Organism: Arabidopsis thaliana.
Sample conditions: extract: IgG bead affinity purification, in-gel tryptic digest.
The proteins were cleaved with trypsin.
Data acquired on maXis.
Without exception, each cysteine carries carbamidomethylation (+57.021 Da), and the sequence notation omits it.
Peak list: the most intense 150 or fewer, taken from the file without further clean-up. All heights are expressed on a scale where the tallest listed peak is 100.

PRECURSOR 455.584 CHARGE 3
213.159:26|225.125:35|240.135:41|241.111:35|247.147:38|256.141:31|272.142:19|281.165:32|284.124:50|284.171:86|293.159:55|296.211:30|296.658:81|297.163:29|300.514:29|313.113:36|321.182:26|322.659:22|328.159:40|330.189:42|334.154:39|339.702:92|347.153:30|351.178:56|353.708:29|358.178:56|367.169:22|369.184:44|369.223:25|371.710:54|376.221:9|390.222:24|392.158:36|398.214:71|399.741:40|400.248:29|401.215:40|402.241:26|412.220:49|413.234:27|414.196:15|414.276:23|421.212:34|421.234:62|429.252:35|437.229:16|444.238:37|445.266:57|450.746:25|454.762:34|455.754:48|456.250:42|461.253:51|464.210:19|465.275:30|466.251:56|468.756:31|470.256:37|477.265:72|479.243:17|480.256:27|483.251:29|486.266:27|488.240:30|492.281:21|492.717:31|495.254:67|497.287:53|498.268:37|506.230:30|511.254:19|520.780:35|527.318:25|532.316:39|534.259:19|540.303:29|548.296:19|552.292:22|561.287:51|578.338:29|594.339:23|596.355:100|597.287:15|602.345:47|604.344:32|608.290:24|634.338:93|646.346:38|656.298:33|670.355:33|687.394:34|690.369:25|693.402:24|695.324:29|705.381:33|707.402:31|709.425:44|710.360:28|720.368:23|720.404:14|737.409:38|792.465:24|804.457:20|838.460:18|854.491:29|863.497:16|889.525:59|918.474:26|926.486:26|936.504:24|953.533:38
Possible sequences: {"PGEKPM(+15.99)IVVNHK": 0.99}
Modifications: oxidation on M6
Chemical formula: C60H101N17O17S
Calculated monoisotopic mass: 1363.7282 Da
Measured neutral mass: 1363.730 Da
Stretches of unproven order: G2-E3, P5-M6, H11-K12
Interpreted peaks:
596.36,y5
634.34,y11++
284.17,y2
477.27,y8++
398.21,y3
889.53,y8-CH4SO
445.27,y8-CH4SO++
351.18,VNH internal
358.18,PM(+15.99)I internal
497.29,y4
284.12,b3
412.22,b4
602.35,y11-CH4SO++
709.43,y6
953.53,y8
656.30,b6
670.36,PM(+15.99)IVVN internal
468.76,y8-NH3++
480.26,y4-NH3
936.50,y8-NH3
804.46,b8-CH4SO